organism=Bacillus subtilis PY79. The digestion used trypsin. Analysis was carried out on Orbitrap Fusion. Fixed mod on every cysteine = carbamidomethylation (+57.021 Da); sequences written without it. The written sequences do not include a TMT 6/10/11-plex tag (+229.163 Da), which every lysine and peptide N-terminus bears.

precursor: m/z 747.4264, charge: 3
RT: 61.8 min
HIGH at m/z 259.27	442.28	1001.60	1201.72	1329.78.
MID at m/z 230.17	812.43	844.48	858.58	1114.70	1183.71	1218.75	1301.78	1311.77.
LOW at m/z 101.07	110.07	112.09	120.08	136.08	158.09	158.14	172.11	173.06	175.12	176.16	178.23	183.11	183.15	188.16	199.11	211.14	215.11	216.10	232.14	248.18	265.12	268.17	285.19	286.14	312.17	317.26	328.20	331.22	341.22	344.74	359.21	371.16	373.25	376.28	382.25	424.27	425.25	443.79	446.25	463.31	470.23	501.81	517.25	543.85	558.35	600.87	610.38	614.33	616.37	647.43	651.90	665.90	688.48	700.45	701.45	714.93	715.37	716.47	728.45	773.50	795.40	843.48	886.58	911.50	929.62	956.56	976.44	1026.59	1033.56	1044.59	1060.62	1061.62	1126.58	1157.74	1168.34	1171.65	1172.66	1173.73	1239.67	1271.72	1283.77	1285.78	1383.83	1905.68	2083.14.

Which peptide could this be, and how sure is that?
EKGIDLSQVPTGDPLGR
Match probability: 99%
Next best: none

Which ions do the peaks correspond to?
- immonium Q, 101.07
- immonium R-NH3, 112.09
- y1-NH3, 158.09
- internal GD, 173.06
- y1, 175.12
- internal PL-CO, 183.15
- internal PT, 199.11
- internal PL, 211.14
- y2-NH3, 215.11
- internal SQ, 216.10
- tag ion, 230.17
- y2, 232.14
- internal PLG, 268.17
- internal GID, 286.14
- y3-NH3, 328.20
- a1, 331.22
- b1, 359.21
- internal PTGD, 371.16
- y4-H2O, 424.27
- y4-NH3, 425.25
- y4, 442.28
- b4++, 443.79
- y6, 614.33
- a2, 688.48
- b9++, 714.93
- y7, 715.37
- b2, 716.47
- b3, 773.50
- y8-NH3, 795.40
- y8, 812.43
- a4, 858.58
- b4, 886.58
- y9, 911.50
- b5, 1001.60
- b6, 1114.70
- y11, 1126.58
- a7, 1173.73
- b7-H2O, 1183.71
- b7, 1201.72
- y12, 1239.67
- a8, 1301.78
- b8-H2O, 1311.77
- b8, 1329.78

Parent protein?
Dihydrolipoyllysine-residue succinyltransferase component of 2-oxoglutarate dehydrogenase complex (odhB, P16263), residues 134 to 150.